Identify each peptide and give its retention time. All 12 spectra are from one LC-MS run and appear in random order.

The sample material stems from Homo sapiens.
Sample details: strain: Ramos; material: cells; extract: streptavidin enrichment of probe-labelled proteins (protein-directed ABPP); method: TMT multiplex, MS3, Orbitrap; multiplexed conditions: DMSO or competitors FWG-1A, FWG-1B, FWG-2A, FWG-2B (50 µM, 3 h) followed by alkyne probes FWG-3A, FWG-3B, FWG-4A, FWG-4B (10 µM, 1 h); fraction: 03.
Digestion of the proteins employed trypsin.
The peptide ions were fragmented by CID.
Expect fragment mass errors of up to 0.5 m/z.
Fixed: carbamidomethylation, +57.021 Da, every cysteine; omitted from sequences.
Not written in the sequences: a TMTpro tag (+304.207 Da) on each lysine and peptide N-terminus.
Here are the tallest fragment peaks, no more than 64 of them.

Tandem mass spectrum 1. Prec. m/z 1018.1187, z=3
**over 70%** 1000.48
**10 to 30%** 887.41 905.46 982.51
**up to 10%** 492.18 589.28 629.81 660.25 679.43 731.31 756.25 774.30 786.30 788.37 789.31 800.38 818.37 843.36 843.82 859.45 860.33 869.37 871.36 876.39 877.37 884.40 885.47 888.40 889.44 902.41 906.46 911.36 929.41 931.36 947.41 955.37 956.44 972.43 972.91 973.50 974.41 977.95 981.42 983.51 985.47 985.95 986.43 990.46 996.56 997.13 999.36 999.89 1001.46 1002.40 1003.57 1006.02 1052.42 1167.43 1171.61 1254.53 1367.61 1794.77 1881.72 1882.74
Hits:
1. CTLPEHESPSQDISDACEAESTER (99%)
Annotation:
679.43: b3
887.41: b5-H2O
888.40: b5-H2O iso1
905.46: b5
906.46: b5 iso1
981.42: y8
1000.48: b15^2
1052.42: y9
1254.53: y11
1367.61: y12
1794.77: y16
Recorded at 48.3 min

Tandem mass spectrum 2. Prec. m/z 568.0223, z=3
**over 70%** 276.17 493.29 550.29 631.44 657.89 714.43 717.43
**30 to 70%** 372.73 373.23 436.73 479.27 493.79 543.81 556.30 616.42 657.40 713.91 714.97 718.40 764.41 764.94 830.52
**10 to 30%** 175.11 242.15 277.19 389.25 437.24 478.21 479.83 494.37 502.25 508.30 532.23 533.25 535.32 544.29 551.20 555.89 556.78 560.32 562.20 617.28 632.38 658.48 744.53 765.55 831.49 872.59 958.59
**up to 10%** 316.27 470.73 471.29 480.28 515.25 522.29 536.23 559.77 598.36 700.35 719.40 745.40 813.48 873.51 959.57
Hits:
1. AALALQITNLLTR (99%)
Annotation:
175.11: y1
276.17: y2
389.25: y3
436.73: b6^2
479.83: y8^2
493.29: b7^2
502.25: y4
543.81: b8^2
560.32: b3
562.20: parent-H2O^3
598.36: y5-H2O
616.42: y5
617.28: y5 iso1
631.44: b4
632.38: b4 iso1
657.89: b10^2
714.43: b11^2
717.43: y6
718.40: y6 iso1
744.53: b5
745.40: b5 iso1
764.94: b12^2
813.48: y7-NH3
830.52: y7
831.49: y7 iso1
872.59: b6
873.51: b6 iso1
958.59: y8
Recorded at 169.1 min

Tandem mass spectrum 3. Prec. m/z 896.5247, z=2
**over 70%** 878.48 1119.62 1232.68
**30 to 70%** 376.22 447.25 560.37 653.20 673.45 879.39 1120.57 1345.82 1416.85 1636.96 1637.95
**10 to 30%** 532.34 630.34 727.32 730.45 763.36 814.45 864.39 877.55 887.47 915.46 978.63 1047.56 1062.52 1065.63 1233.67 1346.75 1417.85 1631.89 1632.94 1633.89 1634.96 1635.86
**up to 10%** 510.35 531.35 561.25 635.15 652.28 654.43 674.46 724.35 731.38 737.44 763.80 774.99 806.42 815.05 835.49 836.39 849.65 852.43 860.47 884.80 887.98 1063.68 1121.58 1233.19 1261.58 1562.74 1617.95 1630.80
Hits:
1. AAILGFTSPVWAVR (99%)
Annotation:
376.22: b1
447.25: b2
531.35: y4
532.34: a3
560.37: b3
561.25: b3 iso1
630.34: y5
673.45: b4
674.46: b4 iso1
727.32: y6
730.45: b5
731.38: b5 iso1
814.45: y7
849.65: a6
860.47: b6-NH3
877.55: b6
887.47: parent-H2O^2
915.46: y8
978.63: b7
1047.56: b8-H2O
1062.52: y9
1063.68: y9 iso1
1065.63: b8
1119.62: y10
1120.57: y10 iso1
1232.68: y11
1345.82: y12
1346.75: y12 iso1
1416.85: y13
1417.85: y13 iso1
1617.95: b13
Recorded at 153.0 min

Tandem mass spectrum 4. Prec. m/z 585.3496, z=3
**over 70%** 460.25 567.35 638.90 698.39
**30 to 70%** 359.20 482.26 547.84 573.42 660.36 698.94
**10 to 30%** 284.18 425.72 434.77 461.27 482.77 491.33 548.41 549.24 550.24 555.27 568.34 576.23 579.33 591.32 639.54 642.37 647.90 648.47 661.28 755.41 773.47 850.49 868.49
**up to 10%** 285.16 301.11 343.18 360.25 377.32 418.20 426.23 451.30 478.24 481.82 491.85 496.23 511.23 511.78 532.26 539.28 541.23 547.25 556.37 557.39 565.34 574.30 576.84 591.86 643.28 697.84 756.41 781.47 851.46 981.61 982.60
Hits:
1. LYSLSLLSLTPSR (99%)
Annotation:
359.20: y3
360.25: y3 iso1
418.20: b1
434.77: y8-H2O^2 or b5^2
460.25: y4
461.27: y4 iso1
478.24: y9-H2O^2
482.26: b6-H2O^2
491.33: b6^2
547.84: b7^2
573.42: y5
574.30: y5 iso1
591.32: b8^2
638.90: b9-H2O^2
642.37: y6-H2O
643.28: y6-H2O iso1
647.90: b9^2
660.36: y6
661.28: y6 iso1
698.39: b10^2
755.41: y7-H2O
773.47: y7
781.47: b4
850.49: b5-H2O
851.46: b5-H2O iso1
868.49: b5
981.61: b6
982.60: b6 iso1
Recorded at 152.0 min

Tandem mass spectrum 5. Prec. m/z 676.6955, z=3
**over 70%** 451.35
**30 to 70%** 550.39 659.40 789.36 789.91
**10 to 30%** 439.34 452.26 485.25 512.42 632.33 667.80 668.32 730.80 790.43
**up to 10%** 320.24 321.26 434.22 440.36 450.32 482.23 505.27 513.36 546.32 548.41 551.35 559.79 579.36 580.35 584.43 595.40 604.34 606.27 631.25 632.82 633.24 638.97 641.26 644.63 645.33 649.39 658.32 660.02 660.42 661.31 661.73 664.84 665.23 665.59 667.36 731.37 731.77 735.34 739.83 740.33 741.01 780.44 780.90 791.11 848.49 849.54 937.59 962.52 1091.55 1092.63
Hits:
1. EATELNEDGSQVK (99%)
Annotation:
451.35: y1
452.26: y1 iso1
505.27: b2
550.39: y2
551.35: y2 iso1
606.27: b3
632.33: b9^2
730.80: b11-H2O^2
735.34: b4
739.83: b11^2
789.36: b12^2
848.49: b5
937.59: y6
962.52: b6
1091.55: b7
1092.63: b7 iso1
Recorded at 45.3 min

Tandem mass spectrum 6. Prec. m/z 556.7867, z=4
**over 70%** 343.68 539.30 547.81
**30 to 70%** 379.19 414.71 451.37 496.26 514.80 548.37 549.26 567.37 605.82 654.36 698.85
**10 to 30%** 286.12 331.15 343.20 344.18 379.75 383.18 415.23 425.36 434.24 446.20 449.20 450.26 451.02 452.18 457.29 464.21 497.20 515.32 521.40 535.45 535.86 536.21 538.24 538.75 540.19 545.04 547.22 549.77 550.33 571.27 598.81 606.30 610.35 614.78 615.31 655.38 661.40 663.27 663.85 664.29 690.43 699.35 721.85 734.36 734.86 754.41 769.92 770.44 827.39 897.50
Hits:
1. EHDAAAESLVDQSAALHR (99%)
Annotation:
286.12: b2^2
343.68: b3^2
379.19: b4^2
414.71: b5^2
425.36: y3
434.24: b1
450.26: b6^2
496.26: y4
497.20: y4 iso1
514.80: b7^2
549.26: y5-H2O
567.37: y5
571.27: b2
598.81: y11^2
605.82: b9-H2O^2
614.78: b9^2
654.36: y6
655.38: y6 iso1
663.27: y12^2
664.29: b10^2
698.85: y13^2
721.85: b11^2
734.36: y14^2
769.92: y15^2
827.39: y16^2
897.50: y8
Recorded at 46.1 min

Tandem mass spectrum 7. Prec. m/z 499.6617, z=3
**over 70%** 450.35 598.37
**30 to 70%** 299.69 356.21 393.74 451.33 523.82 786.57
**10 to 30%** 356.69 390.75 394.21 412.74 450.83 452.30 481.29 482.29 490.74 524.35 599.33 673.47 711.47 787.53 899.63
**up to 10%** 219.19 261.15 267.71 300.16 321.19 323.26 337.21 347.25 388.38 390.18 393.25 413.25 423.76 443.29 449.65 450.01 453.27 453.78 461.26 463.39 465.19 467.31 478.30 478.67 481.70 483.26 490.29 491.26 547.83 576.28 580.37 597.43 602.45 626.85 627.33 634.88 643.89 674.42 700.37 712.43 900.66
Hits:
1. ILAAIIM[Oxidation]K (99%)
Annotation:
299.69: y2^2
337.21: b4^2
356.21: y3^2
393.74: b5^2
412.74: y4^2
450.35: b6^2
451.33: y1
452.30: y1 iso1
523.82: b7^2
580.37: y2-H2O
598.37: y2
599.33: y2 iso1
602.45: b3
673.47: b4
674.42: b4 iso1
711.47: y3
712.43: y3 iso1
786.57: b5
787.53: b5 iso1
899.63: b6
900.66: b6 iso1
Recorded at 145.6 min

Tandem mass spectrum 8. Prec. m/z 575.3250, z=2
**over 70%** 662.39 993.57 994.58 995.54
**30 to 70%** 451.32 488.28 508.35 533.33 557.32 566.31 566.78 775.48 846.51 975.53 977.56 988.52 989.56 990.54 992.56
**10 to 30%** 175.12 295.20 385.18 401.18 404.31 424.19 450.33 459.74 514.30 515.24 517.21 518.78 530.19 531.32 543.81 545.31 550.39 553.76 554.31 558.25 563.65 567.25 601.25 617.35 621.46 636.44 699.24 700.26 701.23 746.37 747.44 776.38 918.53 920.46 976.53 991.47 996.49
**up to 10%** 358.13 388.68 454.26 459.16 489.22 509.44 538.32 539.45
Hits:
1. VEELAER (99%)
Annotation:
175.12: y1
404.31: b1
488.28: y4
489.22: y4 iso1
533.33: b2
566.31: parent-H2O^2
617.35: y5
662.39: b3
746.37: y6
747.44: y6 iso1
775.48: b4
776.38: b4 iso1
846.51: b5
975.53: b6
976.53: b6 iso1
Recorded at 40.0 min

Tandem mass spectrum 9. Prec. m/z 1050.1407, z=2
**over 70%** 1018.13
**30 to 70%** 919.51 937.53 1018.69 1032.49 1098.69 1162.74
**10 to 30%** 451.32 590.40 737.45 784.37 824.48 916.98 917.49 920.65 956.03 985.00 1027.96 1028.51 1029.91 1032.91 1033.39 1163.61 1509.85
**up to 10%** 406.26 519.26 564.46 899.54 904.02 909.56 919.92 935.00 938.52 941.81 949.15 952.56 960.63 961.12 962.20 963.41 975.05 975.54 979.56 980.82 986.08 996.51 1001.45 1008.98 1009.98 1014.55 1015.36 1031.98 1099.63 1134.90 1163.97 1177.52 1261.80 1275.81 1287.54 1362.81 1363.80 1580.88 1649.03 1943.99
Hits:
1. TLAFSIPILM[Oxidation]QLK (99%)
Annotation:
406.26: b1
451.32: y1
519.26: b2
564.46: y2
590.40: b3
737.45: b4
824.48: b5
909.56: a6
919.51: b6-H2O
937.53: b6
938.52: b6 iso1
952.56: y5
1162.74: y7
1163.61: y7 iso1
1275.81: y8
1362.81: y9
1363.80: y9 iso1
1509.85: y10
1580.88: y11
1649.03: b12
Recorded at 171.1 min

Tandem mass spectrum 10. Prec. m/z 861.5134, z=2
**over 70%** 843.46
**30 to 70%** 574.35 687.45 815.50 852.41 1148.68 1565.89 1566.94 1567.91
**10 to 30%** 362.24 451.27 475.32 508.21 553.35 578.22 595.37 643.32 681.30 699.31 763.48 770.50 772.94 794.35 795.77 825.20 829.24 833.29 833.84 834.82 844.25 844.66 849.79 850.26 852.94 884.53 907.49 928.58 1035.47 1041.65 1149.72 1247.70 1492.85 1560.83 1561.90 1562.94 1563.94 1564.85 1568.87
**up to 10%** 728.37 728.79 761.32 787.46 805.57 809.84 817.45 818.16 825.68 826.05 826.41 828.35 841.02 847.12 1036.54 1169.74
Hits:
1. GLVLQLIQSYQR (99%)
Annotation:
362.24: b1
475.32: b2
553.35: y4
574.35: b3
681.30: y5
687.45: b4
787.46: a5
794.35: y6
815.50: b5
852.41: parent-H2O^2
907.49: y7
928.58: b6
1035.47: y8
1036.54: y8 iso1
1041.65: b7
1148.68: y9
1149.72: y9 iso1
1169.74: b8
1247.70: y10
Recorded at 150.4 min

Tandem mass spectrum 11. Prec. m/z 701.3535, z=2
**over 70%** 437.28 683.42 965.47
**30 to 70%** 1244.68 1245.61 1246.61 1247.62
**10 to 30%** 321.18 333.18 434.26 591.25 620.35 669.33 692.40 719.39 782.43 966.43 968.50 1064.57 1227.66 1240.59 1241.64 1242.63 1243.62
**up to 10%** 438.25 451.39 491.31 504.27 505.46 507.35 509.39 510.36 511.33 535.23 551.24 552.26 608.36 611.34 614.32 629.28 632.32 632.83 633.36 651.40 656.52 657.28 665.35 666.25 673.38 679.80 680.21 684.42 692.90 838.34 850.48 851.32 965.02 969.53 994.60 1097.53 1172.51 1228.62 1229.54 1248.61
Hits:
1. EGEVMDVYR (99%)
Annotation:
321.18: y2-NH3
333.18: y5-H2O^2
434.26: b1
437.28: y3
438.25: y3 iso1
491.31: b2
535.23: y4-NH3
552.26: y4
620.35: b3
665.35: y5-H2O
683.42: y5
684.42: y5 iso1
692.40: parent-H2O^2
719.39: b4
782.43: y6
850.48: b5
851.32: b5 iso1
965.47: b6
966.43: b6 iso1
968.50: y8
969.53: y8 iso1
1064.57: b7
1227.66: b8
1228.62: b8 iso1
Recorded at 51.1 min

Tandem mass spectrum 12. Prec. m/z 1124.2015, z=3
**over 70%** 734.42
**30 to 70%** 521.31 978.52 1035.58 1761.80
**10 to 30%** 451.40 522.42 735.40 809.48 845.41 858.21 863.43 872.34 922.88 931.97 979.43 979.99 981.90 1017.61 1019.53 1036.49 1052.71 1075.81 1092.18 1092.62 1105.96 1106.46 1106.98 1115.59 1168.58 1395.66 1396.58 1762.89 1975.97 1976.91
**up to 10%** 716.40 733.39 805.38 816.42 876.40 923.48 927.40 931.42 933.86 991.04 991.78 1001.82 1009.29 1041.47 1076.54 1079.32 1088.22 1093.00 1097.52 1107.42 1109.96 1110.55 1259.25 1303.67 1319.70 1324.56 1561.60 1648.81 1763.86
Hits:
1. SEPPSEENEEESITLCLSGDEPDAK (99%)
Annotation:
451.40: y1
521.31: b2
522.42: y2
716.40: y4-H2O
734.42: y4
735.40: y4 iso1
805.38: y12^2
845.41: y5-H2O
863.43: y5
872.34: b13-H2O^2
922.88: b14-H2O^2
931.42: b6
931.97: b14^2
978.52: y6
1017.61: y7-H2O
1035.58: y7
1036.49: y7 iso1
1168.58: b18^2
1303.67: b9
1395.66: y10
1396.58: y10 iso1
1561.60: b11
1648.81: b12
1761.80: b13
1762.89: b13 iso1
1975.97: b15
1976.91: b15 iso1
Recorded at 95.0 min